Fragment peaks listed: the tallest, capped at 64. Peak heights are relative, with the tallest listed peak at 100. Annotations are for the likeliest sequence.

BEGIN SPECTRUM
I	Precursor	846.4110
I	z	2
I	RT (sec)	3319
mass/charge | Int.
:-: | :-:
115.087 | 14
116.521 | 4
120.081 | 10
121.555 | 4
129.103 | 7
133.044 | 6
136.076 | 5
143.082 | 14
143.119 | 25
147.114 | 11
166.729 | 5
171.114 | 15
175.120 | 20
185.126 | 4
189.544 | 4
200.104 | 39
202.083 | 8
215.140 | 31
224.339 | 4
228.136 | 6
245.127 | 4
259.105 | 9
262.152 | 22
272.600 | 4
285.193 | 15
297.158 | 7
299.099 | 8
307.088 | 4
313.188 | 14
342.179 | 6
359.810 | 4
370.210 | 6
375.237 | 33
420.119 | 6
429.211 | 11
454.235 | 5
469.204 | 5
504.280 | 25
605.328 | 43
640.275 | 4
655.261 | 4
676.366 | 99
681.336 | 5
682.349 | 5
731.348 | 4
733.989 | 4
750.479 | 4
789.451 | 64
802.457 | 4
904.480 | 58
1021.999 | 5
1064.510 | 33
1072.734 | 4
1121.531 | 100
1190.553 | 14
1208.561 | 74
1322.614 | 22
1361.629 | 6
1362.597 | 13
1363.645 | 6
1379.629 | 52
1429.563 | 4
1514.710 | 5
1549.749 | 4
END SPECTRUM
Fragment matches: y1 at 175.120, y2 at 262.152, y3 at 375.237, y4 at 504.280, y5 at 605.328, y6 at 676.366, y7 at 789.451, y8 at 904.480, y9 at 1064.510, y10 at 1121.531, y11 at 1208.561, y12 at 1322.614, y13 at 1379.629, y15 at 1549.749, b1 at 143.082, b2 at 200.104, b3 at 313.188, b4 at 370.210, y2-NH3 at 245.127, y11-H2O at 1190.553, y13-H2O at 1361.629, y13-NH3 at 1362.597, a1 at 115.087, a3 at 285.193, GL-CO internal at 143.119, GL internal at 171.114, NS internal at 202.083, GLG internal at 228.136, GNS internal at 259.105, GLGN internal at 342.179, SGC[Carbamidomethyl]D internal at 420.119, imm. C(cam) at 133.044
Putative IDs:
1. [Carbamyl]-VGLGNSGC[Carbamidomethyl]DIATELSR (confidence 99%)
Modified residues: carbamylation on the N-terminus and carbamidomethylation on C8 | Error: +7.7 ppm | Matched intensity: 82% | Cleavages seen: 15 of 15 | Neutral mass: 1690.807 Da

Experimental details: The sample was prepared from Homo sapiens. Recorded for this sample: clinical group: histologically normal; time: adult; material: liver; extract: basic reversed-phase peptide fractionation; method: basic reversed-phase fractionation, LTQ Orbitrap Velos; fraction: 02. Which fragmentation method? HCD.